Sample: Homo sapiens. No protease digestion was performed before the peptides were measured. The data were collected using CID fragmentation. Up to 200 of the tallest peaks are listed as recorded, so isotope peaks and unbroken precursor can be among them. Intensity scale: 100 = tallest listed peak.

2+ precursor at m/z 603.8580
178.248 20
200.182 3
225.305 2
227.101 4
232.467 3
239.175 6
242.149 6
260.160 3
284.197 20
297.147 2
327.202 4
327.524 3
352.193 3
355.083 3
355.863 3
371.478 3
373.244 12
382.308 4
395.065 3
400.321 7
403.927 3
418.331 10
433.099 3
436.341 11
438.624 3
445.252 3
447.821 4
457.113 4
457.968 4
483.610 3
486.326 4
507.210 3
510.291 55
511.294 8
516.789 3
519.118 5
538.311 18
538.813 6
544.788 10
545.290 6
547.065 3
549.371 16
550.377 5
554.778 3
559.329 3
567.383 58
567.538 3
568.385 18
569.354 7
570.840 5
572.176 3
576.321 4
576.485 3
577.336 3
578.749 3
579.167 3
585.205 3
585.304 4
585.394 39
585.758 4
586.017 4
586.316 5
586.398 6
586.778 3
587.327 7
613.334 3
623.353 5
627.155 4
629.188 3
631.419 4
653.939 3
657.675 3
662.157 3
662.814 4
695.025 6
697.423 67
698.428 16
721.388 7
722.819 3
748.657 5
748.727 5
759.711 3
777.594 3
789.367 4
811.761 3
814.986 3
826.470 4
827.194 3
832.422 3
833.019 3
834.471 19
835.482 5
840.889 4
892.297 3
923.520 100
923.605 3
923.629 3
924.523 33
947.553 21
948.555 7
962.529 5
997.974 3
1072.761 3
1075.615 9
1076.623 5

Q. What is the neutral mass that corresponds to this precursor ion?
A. 1205.701 Da, from (m/z − 1.00728) × 2.

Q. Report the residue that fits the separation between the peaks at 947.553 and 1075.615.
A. The step is 128.062; glutamine (Q) has residue mass 128.059 and matches it.

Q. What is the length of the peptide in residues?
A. The peptide is 11 residues long.

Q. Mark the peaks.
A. 260.160 (y2), 373.244 (y3), 486.326 (y4), 697.423 (y6), 826.470 (y7), 923.520 (y8), 284.197 (b3), 510.291 (b5), 721.388 (b7), 834.471 (b8), 947.553 (b9), 1075.615 (b10), 242.149 (y2-H2O), 227.101 (internal PE), 511.294 (b5 isotope), 698.428 (y6 isotope), 835.482 (b8 isotope), 924.523 (y8 isotope), 948.555 (b9 isotope), 1076.623 (b10 isotope)

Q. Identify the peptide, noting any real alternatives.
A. GLLPEPNILQL - firm, 99%

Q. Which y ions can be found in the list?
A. y2, y3, y4, y6, y7 and y8.

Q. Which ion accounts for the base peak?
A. m/z 923.520 = y8; the last 8 residues (PEPNILQL), charge 1+.